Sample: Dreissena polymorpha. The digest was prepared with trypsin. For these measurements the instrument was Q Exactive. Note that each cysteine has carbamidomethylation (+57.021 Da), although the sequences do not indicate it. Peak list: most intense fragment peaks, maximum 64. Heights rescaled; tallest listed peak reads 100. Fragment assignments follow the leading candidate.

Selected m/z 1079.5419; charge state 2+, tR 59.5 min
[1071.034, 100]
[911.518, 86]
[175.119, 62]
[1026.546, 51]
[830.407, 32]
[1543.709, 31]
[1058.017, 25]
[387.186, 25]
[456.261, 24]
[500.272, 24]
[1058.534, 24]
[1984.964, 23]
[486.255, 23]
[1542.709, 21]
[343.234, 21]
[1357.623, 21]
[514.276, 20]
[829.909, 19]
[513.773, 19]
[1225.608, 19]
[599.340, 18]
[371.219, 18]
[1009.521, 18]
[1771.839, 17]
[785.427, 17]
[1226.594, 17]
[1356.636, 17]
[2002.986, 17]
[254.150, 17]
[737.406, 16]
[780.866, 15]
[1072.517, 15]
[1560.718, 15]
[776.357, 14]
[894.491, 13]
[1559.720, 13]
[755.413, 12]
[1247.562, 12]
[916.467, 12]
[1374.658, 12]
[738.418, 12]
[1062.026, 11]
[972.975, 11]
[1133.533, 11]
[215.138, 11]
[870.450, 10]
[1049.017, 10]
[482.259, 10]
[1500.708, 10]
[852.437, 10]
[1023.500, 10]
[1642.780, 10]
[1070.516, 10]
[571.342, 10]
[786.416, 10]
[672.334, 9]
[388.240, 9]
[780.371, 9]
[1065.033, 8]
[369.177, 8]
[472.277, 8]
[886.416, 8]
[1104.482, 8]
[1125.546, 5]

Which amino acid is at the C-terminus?
Arginine (R)

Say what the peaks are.
1071.034 prec-NH3(2+), 911.518 y8, 175.119 y1, 1026.546 y9, 830.407 y14(2+) 13C, 1543.709 y13-NH3 13C, 387.186 int TGVE, 500.272 b5, 1542.709 y13-NH3, 514.276 y9(2+) 13C, 829.909 y14(2+), 513.773 y9(2+), 1225.608 y11-NH3, 599.340 b6, 371.219 y3-NH3, 1009.521 y9-NH3, 785.427 b7, 1356.636 y12-NH3, 254.150 b3-H2O, 780.866 y13(2+) 13C, 1560.718 y13 13C, 894.491 y8-NH3, 1559.720 y13, 1247.562 b11, 916.467 b8, 215.138 b2, 482.259 b5-H2O, 571.342 a6, 388.240 y3, 780.371 y13(2+), 472.277 a5

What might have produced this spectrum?
ITGVEVWMTDDSSHLVGRR (prob. 99%)

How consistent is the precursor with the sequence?
Calculated m/z: 1079.5391; error: +2.6 ppm.

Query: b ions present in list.
b2, b5, b6, b7, b8 and b11.

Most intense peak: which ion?
Assignment for m/z 1071.034: prec-NH3(2+), i.e. the whole peptide after loss of ammonia.